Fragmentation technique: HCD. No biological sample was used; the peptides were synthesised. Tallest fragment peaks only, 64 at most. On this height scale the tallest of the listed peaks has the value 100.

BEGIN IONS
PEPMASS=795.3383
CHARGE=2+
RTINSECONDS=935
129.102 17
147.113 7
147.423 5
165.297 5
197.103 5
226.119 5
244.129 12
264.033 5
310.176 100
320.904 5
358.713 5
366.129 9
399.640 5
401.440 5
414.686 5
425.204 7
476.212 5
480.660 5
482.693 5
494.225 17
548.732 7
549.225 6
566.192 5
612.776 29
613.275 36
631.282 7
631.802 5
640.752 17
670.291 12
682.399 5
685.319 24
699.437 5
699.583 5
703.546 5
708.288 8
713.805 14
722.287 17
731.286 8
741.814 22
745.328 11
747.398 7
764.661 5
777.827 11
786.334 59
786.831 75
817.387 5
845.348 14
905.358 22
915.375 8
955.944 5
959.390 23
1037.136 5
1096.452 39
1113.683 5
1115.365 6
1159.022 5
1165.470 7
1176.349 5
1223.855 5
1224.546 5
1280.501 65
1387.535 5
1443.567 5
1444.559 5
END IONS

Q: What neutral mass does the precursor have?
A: M = (m/z − 1.00728) × 2 = 1588.662 Da.

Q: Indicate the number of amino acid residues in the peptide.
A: It has 12 residues.

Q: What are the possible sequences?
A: YSDKHNC[Carbamidomethyl]PYDYK [secure]

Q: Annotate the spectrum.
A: 147.113 is y1 | 310.176 is y2 | 425.204 is y3 | 685.319 is y5 | 845.348 is y6 | 959.390 is y7 | 1096.452 is y8 | 548.732 is y8^2 | 1224.546 is y9 | 612.776 is y9^2 | 670.291 is y10^2 | 713.805 is y11^2 | 366.129 is b3 | 494.225 is b4 | 631.282 is b5 | 745.328 is b6 | 905.358 is b7 | 1165.470 is b9 | 1280.501 is b10 | 640.752 is b10^2 | 1443.567 is b11 | 722.287 is b11^2 | 129.102 is y1-18 | 476.212 is b4-18 | 613.275 is b5-18 | 786.334 is precursor-18^2 | 786.831 is precursor-17^2 | 244.129 is internal DK | 1444.559 is b11 iso1

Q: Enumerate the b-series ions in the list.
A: b3, b4, b5, b6, b7, b9, b10 and b11.

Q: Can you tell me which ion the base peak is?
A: The m/z 310.176 peak is y2, meaning the last 2 residues (YK), charge 1+.